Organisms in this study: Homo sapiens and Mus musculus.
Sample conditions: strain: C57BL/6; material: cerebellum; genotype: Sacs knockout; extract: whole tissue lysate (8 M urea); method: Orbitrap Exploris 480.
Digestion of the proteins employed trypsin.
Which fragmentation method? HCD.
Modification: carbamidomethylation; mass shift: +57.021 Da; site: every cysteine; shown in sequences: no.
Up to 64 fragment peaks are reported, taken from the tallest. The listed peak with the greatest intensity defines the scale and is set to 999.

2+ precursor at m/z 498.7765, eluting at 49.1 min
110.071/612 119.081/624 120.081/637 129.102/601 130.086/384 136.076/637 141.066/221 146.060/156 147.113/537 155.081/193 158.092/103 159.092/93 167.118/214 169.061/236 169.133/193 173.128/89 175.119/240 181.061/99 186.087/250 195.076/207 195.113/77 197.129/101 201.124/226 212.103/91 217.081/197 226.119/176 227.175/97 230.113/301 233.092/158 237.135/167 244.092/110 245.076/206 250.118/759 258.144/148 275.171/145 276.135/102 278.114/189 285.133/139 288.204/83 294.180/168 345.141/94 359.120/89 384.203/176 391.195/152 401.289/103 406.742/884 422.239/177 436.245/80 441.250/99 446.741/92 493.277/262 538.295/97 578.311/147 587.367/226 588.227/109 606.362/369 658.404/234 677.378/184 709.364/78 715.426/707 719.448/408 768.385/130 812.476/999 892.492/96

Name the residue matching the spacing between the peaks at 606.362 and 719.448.
Here the gap is 113.086, a match for leucine or isoleucine (L/I) with its residue mass of 113.084.

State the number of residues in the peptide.
Its length is 8 residues.

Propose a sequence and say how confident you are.
- NYLLAFQK 99%

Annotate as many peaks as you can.
120.081 is imm(F), 129.102 is y1-H2O, 130.086 is y1-NH3, 136.076 is imm(Y), 147.113 is y1, 250.118 is a2, 258.144 is y2-NH3, 275.171 is y2, 278.114 is b2, 391.195 is b3, 422.239 is y3, 493.277 is y4, 606.362 is y5, 719.448 is y6

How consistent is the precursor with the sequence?
The calculated m/z is 498.7793, so the error is -5.6 ppm.

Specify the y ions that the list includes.
y1, y2, y3, y4, y5 and y6.

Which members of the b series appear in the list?
b2 and b3.

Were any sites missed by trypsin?
Zero.